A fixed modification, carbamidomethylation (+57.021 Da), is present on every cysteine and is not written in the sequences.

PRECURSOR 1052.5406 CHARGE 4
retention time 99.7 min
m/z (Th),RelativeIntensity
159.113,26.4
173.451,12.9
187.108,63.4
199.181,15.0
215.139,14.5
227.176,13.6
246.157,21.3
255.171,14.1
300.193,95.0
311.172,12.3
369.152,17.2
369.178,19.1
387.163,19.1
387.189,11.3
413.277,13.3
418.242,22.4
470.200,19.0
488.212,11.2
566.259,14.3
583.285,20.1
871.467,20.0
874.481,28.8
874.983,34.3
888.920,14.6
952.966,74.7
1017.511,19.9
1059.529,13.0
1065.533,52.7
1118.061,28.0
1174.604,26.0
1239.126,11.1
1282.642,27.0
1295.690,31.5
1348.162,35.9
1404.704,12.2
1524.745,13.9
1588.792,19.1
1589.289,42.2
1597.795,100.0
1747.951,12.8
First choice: SVIITGNNTIPTSTIMSELTTKPGSVQNYNNLREDRDK - probable, 90%
PTMs: none
Calculated monoisotopic mass: 4206.1227 Da
Mass error: +2.5 ppm
Matched intensity: 70%
Bond coverage: 13 of 37
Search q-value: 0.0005
Protein: Outer membrane protein, OMP85 family (HMPREF0397_1768, D5REY3)
Location: 200-237
Measured neutral mass: 4206.133 Da
Stretches of unproven order: S1-V2, T5-I10, P11-T14, T20-K22, P23-N31, L32-D35, R36-K38
Peak annotations: a2 = 159.113; b2 = 187.108; internal II-CO = 199.181; internal IT = 215.139; internal II = 227.176; b3 = 300.193; y7^3 = 311.172; internal DRD = 387.163; internal PTST = 387.189; b4 = 413.277; y3 = 418.242; internal PGSVQN = 583.285; y16^2 = 952.966; y28^3 = 1065.533; y19^2 = 1118.061; y20^2 = 1174.604; y21^2 = 1239.126; y22^2 = 1282.642; y23^2 = 1348.162; y24^2 = 1404.704; y28-H2O^2 = 1588.792; y28-NH3^2 = 1589.289; y28^2 = 1597.795

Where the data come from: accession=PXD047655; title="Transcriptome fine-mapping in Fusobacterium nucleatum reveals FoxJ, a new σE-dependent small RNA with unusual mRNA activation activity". The sample comes from Fusobacterium nucleatum subsp. nucleatum ATCC 23726. Recorded for this sample: strain: ATCC 23726; material: cells; genome: NZ_CP028109.1. Peptides were produced with trypsin as the protease. Run on Orbitrap Fusion, fragmented with HCD.